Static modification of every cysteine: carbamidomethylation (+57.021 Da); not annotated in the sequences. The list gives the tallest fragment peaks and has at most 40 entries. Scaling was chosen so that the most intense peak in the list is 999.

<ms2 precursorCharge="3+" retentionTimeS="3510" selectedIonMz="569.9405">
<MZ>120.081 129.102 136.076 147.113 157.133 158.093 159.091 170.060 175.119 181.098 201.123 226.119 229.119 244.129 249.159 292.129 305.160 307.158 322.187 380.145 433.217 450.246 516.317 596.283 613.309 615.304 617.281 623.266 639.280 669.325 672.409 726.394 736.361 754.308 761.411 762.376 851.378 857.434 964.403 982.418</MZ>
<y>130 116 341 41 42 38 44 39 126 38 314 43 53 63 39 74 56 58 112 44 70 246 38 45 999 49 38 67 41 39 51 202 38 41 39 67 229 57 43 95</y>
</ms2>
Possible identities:
#1 DLDKTYDMIYQFR (confidence 0.99)
Modifications: none; Theoretical neutral mass: 1706.7974 Da; Precursor error: +1.3 ppm; Cleavages seen: 7 of 12; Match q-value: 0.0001; Precursor neutral mass: 1706.800 Da; Order taken from the database: D1-L2, D3-D7
Identified fragments:
* 120.081 = immonium F
* 136.076 = immonium Y
* 158.093 = y1-NH3
* 175.119 = y1
* 201.123 = a2
* 229.119 = b2
* 244.129 = int DK
* 292.129 = int YQ
* 305.160 = y2-NH3
* 307.158 = y4^2+
* 322.187 = y2
* 380.145 = int TYD
* 433.217 = y3-NH3
* 450.246 = y3
* 596.283 = y4-NH3
* 613.309 = y4
* 726.394 = y5
* 851.378 = b7
* 857.434 = y6
* 964.403 = b8-H2O
* 982.418 = b8

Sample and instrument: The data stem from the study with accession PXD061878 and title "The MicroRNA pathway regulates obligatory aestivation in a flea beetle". Sample organism: Psylliodes chrysocephalus. The study asks whether the microRNA pathway regulates obligatory summer dormancy (aestivation) in the cabbage stem flea beetle. Female adults fed dsRNA against Dicer-1 and Drosha, or control dsRNA against GFP, were sampled before aestivation (5 days) and during aestivation (15 days), with controls also at 30 days. Whole-body proteomes were compared by label-free quantification. Sample details: material: whole body, adult females (pool of 4). Proteolysis was carried out with trypsin. MS2 spectra: HCD, acquired on Q Exactive.